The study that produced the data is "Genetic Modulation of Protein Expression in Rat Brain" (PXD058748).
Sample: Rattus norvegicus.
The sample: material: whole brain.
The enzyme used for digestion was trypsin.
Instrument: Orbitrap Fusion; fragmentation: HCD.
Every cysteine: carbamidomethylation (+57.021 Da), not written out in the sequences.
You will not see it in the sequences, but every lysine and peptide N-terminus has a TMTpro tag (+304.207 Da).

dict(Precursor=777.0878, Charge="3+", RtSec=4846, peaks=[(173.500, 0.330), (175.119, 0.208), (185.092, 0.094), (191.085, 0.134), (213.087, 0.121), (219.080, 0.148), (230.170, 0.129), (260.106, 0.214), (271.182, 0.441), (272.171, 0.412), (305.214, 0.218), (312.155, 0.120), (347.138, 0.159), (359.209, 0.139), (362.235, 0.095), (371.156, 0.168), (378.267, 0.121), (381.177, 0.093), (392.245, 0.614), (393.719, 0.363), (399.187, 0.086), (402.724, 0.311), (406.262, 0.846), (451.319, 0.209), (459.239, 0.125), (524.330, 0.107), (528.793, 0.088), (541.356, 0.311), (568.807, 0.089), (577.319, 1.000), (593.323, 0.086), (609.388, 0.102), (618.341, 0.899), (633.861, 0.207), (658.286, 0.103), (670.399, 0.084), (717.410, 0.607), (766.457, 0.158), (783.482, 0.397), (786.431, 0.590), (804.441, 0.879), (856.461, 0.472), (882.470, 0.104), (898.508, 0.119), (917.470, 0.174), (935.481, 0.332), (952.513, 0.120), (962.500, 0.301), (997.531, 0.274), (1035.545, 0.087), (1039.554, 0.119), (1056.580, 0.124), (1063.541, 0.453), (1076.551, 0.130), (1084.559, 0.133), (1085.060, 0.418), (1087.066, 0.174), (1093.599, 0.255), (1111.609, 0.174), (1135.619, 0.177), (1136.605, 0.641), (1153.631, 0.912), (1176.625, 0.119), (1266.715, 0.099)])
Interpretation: TPDVSMQLPSADLELRPR
Est. probability: 99%
Molecular formula: C94[13C]7H170N26[15N]2O32S | Explained intensity: 79% | Bond coverage: 14 of 17 | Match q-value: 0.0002 | Protein match: AHNAK nucleoprotein 2 (Ahnak2, A0A8I6AAE1) | Species: Rattus norvegicus
Interpreted peaks:
m/z 175.12: y1
m/z 272.17: y2
m/z 541.36: y4
m/z 271.18: y4^2
m/z 670.40: y5
m/z 783.48: y6
m/z 392.25: y6^2
m/z 898.51: y7
m/z 1056.58: y9
m/z 528.79: y9^2
m/z 1153.63: y10
m/z 577.32: y10^2
m/z 1266.72: y11
m/z 633.86: y11^2
m/z 856.46: y15^2
m/z 962.50: y17^2
m/z 406.26: b1
m/z 618.34: b3
m/z 717.41: b4
m/z 804.44: b5
m/z 935.48: b6
m/z 1063.54: b7
m/z 1176.63: b8
m/z 524.33: y4-NH3
m/z 766.46: y6-NH3
m/z 952.51: y8-NH3
m/z 1039.55: y9-NH3
m/z 1135.62: y10-H2O
m/z 1136.61: y10-NH3
m/z 568.81: y10-NH3^2
m/z 786.43: b5-H2O
m/z 917.47: b6-H2O
m/z 378.27: a1
m/z 1035.55: a7
m/z 185.09: int(PS)
m/z 191.09: int(SM-CO)
m/z 213.09: int(PD)
m/z 219.08: int(SM)
m/z 260.11: int(MQ)
m/z 312.16: int(PDV)
m/z 347.14: int(SMQ)
m/z 371.16: int(PSAD)
m/z 399.19: int(PDVS)
m/z 658.29: int(PDVSMQ)
m/z 305.21: cleaved tag